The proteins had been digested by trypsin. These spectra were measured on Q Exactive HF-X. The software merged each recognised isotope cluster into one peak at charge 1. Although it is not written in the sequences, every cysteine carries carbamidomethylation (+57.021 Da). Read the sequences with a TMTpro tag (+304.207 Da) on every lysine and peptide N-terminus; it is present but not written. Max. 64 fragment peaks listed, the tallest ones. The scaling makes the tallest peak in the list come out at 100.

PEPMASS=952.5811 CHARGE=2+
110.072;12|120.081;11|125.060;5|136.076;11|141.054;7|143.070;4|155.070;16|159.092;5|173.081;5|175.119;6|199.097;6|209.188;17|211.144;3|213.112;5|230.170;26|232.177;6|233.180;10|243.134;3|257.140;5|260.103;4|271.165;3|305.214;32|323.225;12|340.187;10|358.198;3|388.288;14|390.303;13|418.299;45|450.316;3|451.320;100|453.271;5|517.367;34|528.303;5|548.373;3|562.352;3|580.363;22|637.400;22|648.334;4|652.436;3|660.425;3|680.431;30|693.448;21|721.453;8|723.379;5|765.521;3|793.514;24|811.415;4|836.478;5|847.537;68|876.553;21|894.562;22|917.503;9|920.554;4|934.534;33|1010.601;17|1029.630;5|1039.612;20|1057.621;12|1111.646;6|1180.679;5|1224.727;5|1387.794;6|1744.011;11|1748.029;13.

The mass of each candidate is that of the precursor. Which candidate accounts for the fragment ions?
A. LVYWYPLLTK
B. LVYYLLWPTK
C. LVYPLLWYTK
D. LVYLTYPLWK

The answer is D. The number of matched b and y ions is 6 for A, 6 for B, 6 for C and 13 for D.

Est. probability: 99%
Annotation: 136.076 -> immonium Y, 159.092 -> immonium W, 211.144 -> internal-PL, 305.214 -> whole tag, 390.303 -> a1, 418.299 -> b1, 451.320 -> y1, 517.367 -> b2, 637.400 -> y2, 652.436 -> a3, 680.431 -> b3, 765.521 -> a4, 793.514 -> b4, 847.537 -> y4, 876.553 -> b5-H2O, 894.562 -> b5, 1010.601 -> y5, 1029.630 -> a6, 1039.612 -> b6-H2O, 1057.621 -> b6, 1111.646 -> y6, 1224.727 -> y7, 1387.794 -> y8